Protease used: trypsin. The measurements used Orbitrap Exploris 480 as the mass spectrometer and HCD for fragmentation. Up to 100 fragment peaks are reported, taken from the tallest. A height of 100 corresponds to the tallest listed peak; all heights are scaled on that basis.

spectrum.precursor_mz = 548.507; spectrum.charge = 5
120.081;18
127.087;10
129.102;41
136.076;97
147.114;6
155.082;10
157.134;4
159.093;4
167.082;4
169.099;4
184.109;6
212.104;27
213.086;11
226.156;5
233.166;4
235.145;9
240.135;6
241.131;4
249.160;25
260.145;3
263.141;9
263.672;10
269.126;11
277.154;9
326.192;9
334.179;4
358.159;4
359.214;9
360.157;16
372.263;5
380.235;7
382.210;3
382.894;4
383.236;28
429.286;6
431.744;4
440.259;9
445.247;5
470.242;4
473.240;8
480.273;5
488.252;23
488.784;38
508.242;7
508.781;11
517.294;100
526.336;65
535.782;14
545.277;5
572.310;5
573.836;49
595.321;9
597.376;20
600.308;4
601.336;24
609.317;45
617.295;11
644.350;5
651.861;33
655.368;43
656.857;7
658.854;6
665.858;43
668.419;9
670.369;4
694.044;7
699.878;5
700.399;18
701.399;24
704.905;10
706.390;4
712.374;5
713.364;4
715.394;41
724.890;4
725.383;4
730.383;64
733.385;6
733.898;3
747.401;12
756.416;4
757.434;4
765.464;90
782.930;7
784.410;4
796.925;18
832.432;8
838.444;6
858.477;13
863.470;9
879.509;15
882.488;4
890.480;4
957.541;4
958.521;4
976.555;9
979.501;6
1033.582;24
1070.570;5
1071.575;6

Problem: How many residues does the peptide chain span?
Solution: 25 residues long.

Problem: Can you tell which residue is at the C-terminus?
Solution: Lysine, symbol K.

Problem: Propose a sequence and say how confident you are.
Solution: KMVEEIKPDFIVYIGPNPAAPGPKK
Estimated confidence: almost certain, 99%

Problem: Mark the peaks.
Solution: F immonium = 120.081; int GP-CO = 127.087; y1-H2O = 129.102; Y immonium = 136.076; y1 = 147.114; int GP = 155.082; int PA = 169.099; int PN-CO = 184.109; int PN = 212.104; int PD = 213.086; int KP = 226.156; int VY-CO = 235.145; int PAA = 240.135; int YI-CO = 249.160; b2 = 260.145; int VY = 263.141; y5++ = 263.672; int GPN = 269.126; int YI = 277.154; y10+++ = 326.192; int YIG = 334.179; int VEE = 358.159; b3 = 359.214; int MVE = 360.157; y3 = 372.263; int IGPN = 382.210; y12+++ = 382.894; y8++ = 383.236; y4 = 429.286; y9-NH3++ = 431.744; y9++ = 440.259; b4-H2O = 470.242; int PDFI = 473.240; y10-NH3++ = 480.273; b4 = 488.252; y10++ = 488.784; y11-NH3++ = 508.781; y11++ = 517.294; y5 = 526.336; b9++ = 535.782; int PDFIV = 572.310; y12++ = 573.836; y6 = 597.376; b10-H2O++ = 600.308; b10++ = 609.317; b5 = 617.295; y13++ = 655.368; b11-H2O++ = 656.857; b11++ = 665.858; y7 = 668.419; y14++ = 704.905; b12-H2O++ = 706.390; b6-H2O = 712.374; b6-NH3 = 713.364; b12++ = 715.394; b6 = 730.383; y8 = 765.464; b13++ = 796.925; b7 = 858.477; y9 = 879.509; y10 = 976.555; y11 = 1033.582; b19++ = 1071.575